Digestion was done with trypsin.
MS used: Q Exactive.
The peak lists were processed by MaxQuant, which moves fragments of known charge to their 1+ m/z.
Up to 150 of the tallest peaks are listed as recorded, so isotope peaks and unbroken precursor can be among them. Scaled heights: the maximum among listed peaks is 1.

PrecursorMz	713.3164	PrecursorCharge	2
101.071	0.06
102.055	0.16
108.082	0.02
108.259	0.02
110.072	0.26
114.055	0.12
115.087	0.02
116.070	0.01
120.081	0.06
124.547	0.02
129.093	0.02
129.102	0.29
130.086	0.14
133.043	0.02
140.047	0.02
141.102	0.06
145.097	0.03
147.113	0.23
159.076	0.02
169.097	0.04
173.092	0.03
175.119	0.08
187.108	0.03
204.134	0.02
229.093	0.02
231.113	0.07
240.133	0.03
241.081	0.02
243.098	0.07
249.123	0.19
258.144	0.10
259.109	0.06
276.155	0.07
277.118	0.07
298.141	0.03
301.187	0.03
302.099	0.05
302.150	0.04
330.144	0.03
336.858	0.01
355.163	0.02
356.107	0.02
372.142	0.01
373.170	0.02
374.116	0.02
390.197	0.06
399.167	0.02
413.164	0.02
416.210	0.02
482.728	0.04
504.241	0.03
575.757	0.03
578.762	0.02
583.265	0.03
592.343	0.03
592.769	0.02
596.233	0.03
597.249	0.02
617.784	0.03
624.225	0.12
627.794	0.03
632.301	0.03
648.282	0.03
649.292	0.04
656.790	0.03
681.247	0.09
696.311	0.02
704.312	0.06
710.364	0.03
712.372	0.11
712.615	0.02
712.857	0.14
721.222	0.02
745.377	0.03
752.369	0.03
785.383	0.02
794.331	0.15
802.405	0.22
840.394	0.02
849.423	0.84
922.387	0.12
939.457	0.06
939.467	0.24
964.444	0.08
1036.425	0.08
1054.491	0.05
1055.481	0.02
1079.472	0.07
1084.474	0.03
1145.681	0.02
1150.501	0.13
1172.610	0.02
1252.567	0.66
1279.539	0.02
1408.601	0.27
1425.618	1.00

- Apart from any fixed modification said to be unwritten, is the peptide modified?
  Yes (acetylation on the N-terminus).

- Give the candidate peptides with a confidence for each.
  (+42.01)-AEEDHGLQNNEK
Probability correct: 99%

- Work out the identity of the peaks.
  imm(Q) at 101.071, imm(E) at 102.055, imm(H) at 110.072, b1 at 114.055, y1-H2O at 129.102, y1-NH3 at 130.086, y1 at 147.113, b2 at 243.098, y2-H2O at 258.144, y2 at 276.155, internal EED-H2O at 356.107, b3 at 372.142, y3-NH3 at 373.170, internal EED at 374.116, y3 at 390.197, y4 at 504.241, y10-H2O²⁺ at 583.265, a5 at 596.233, b5 at 624.225, y5 at 632.301, y11-NH3²⁺ at 648.282, y11²⁺ at 656.790, b6 at 681.247, prec-H2O²⁺ at 704.312, y6 at 745.377, y7-NH3 at 785.383, b7 at 794.331, y7 at 802.405, b8 at 922.387, y8 at 939.467, b9 at 1036.425, y9 at 1054.491, prec at 1425.618

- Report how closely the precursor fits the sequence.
  The theoretical value, m/z 713.3157, yields a relative error of +1.0 ppm.

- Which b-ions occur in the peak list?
  b1, b2, b3, b5, b6, b7, b8 and b9.

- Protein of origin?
  ER membrane protein complex subunit 6 (NEMVEDRAFT_v1g239186, A7RLR2), residues 2 to 13.

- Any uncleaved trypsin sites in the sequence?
  Count: 0.